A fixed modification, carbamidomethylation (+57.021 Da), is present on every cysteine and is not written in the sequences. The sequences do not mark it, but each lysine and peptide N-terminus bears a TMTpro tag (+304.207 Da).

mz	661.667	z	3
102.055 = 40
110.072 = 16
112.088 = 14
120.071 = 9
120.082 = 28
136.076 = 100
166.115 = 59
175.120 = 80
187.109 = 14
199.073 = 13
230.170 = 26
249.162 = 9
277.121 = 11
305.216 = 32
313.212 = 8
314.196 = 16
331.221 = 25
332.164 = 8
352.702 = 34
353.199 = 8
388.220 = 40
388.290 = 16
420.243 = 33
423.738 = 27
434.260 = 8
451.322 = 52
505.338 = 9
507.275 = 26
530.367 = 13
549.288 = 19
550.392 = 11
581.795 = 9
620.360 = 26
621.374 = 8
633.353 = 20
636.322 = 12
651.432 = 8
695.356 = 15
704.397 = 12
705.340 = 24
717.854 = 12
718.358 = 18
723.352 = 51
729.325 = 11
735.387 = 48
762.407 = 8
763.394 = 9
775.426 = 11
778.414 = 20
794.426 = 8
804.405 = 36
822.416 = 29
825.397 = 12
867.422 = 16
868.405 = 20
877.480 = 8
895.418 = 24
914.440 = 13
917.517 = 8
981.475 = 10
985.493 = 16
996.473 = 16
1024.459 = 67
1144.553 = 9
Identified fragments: 175.120 (y1 +R), 331.221 (y2 +R), 166.115 (y2++), 717.854 (y11++), 434.260 (b1 +E), 549.288 (b2 +D), 636.322 (b3 +S), 723.352 (b4 +S), 822.416 (b5 +V), 985.493 (b6 +Y), 313.212 (y2-H2O), 314.196 (y2-NH3), 867.422 (y6-H2O), 868.405 (y6-NH3), 981.475 (y7-NH3), 1144.553 (y8-NH3), 705.340 (b4-H2O), 804.405 (b5-H2O), 695.356 (a4), 794.426 (a5), 187.109 (internal SV), 277.121 (internal FE), 102.055 (immonium E), 112.088 (immonium R-NH3), 120.082 (immonium F), 136.076 (immonium Y), 305.216 (cleaved tag), 718.358 (y11++ M+1)
Sequence: EDSSVYIFEYDRR - very strong, 99%
Modified residues: only the fixed ones; Theoretical neutral mass: 1981.9706 Da; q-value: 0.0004; From protein: EEF1A lysine methyltransferase 1 (Eef1akmt1, Q9CY45); Species: Mus musculus

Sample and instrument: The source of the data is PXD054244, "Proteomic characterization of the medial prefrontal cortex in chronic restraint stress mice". Taxonomy: Mus musculus. Recorded for this sample: material: medial prefrontal cortex. The proteins had been digested by trypsin. Instrument | Orbitrap Fusion Lumos.